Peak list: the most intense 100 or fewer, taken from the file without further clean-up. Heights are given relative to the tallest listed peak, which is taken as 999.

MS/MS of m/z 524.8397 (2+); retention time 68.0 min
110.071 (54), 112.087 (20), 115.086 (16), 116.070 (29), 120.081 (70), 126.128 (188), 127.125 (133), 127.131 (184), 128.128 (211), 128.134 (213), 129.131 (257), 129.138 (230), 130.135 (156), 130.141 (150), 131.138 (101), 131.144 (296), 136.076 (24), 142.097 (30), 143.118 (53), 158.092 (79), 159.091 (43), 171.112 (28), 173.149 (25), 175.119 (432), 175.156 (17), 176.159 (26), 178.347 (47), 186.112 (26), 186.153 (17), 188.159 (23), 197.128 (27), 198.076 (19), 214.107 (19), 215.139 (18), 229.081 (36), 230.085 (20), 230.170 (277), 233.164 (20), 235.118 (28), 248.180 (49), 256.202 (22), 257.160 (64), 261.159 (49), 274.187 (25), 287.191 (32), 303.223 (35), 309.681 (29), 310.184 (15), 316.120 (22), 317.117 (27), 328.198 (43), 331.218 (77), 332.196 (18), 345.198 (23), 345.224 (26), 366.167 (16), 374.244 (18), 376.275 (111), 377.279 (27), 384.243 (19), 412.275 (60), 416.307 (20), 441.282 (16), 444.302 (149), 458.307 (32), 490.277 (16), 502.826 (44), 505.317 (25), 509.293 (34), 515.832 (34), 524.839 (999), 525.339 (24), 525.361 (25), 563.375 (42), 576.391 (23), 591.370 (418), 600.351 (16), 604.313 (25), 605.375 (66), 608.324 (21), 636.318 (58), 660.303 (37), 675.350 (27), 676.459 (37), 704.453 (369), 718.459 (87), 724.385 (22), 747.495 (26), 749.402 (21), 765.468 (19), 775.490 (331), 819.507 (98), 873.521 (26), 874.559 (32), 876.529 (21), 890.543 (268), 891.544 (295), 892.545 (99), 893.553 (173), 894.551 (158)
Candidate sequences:
#1 [TMT6plex]-TLFLAVR (firm)
Calculated monoisotopic mass: 1047.6644 Da; Matched intensity: 71%; From protein: Activator of 90 kDa heat shock protein ATPase homolog 1 (Ahsa1, Q8BK64); Protein's organism: Mus musculus; Order not fixed by the main ion series: none
Peak assignments:
* 175.119 = y1
* 274.187 = y2
* 345.224 = y3
* 458.307 = y4
* 605.375 = y5
* 718.459 = y6
* 331.218 = b1
* 444.302 = b2
* 591.370 = b3
* 704.453 = b4
* 775.490 = b5
* 874.559 = b6
* 158.092 = y1-NH3
* 257.160 = y2-NH3
* 328.198 = y3-NH3
* 441.282 = y4-NH3
* 303.223 = a1
* 416.307 = a2
* 563.375 = a3
* 676.459 = a4
* 747.495 = a5
* 515.832 = precursor-H2O++
* 524.839 = precursor++
* 143.118 = int. AV-CO
* 171.112 = int. AV
* 233.164 = int. LF-CO
* 261.159 = int. LF
* 332.196 = int. FLA
* 374.244 = int. LFL
* 112.087 = imm R-NH3
* 120.081 = imm F
* 230.170 = cleaved tag
* 126.128 = reporter ion
* 127.125 = reporter ion
* 127.131 = reporter ion
* 128.128 = reporter ion
* 128.134 = reporter ion
* 129.131 = reporter ion
* 129.138 = reporter ion
* 130.135 = reporter ion
* 130.141 = reporter ion
* 131.138 = reporter ion
* 131.144 = reporter ion
* 525.339 = precursor++ isotope

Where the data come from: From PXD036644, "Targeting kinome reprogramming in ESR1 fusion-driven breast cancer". Organisms in this study: Homo sapiens and Mus musculus. Sample details: material: patient-derived xenograft tumor; clinical group: ER-positive breast cancer; fraction: 05. Protease for the digest: trypsin. Setup: LTQ Orbitrap, HCD.